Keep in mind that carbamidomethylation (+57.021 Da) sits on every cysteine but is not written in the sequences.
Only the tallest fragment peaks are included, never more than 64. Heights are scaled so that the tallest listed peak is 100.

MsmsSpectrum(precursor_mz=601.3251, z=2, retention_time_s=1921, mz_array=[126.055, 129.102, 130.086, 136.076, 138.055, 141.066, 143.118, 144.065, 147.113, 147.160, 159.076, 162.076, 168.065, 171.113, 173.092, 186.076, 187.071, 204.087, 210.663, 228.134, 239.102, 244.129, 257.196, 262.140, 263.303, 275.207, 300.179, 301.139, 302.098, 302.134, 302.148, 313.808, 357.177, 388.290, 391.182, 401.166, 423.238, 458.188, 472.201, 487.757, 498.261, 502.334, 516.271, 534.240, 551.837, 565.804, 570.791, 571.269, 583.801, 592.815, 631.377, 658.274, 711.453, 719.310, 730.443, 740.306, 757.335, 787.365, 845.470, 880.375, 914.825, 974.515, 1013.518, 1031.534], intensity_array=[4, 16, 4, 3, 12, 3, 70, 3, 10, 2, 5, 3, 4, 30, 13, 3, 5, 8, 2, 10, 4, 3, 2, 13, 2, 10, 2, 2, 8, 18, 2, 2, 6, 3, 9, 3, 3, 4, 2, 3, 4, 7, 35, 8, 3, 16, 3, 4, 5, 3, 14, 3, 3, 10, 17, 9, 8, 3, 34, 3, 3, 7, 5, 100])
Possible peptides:
#1 AVGEDVENIKK [0.99]
Mods: none
Precursor mass error: +0.5 ppm
Intensity explained: 71%
Cleavages seen: 10 of 10
Residues whose order the peaks leave open: none
Ion assignments:
y1-H2O 129.102
y1-NH3 130.086
a2 143.118
y1 147.113
int GE-CO 159.076
b2 171.113
int GE 187.071
b3 228.134
y2-H2O 257.196
y2 275.207
int GED 302.098
b4 357.177
y3 388.290
int VGED 401.166
y7^2 423.238
int DVEN 458.188
b5 472.201
y8^2 487.757
y4 502.334
y9^2 516.271
y10^2 565.804
b6 571.269
precursor-NH3^2 592.815
y5 631.377
y6 730.443
y7 845.470
y8 974.515
y9-H2O 1013.518
y9 1031.534

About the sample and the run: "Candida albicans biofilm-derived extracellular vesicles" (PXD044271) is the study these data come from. Material from Candida albicans was analysed. Proteomic identification of proteins carried by extracellular vesicles isolated from 48-h biofilms of Candida albicans, used to study the vesicles' roles in caspofungin tolerance, biofilm detachment and proteolytic activity. The deposited run covers vesicles from strain SC5314. Sample conditions: strain: SC5314; material: biofilm-derived extracellular vesicles; medium: RPMI 1640 with HEPES; time: 48 h biofilm growth. The proteins had been digested by trypsin. Acquired on Q Exactive HF.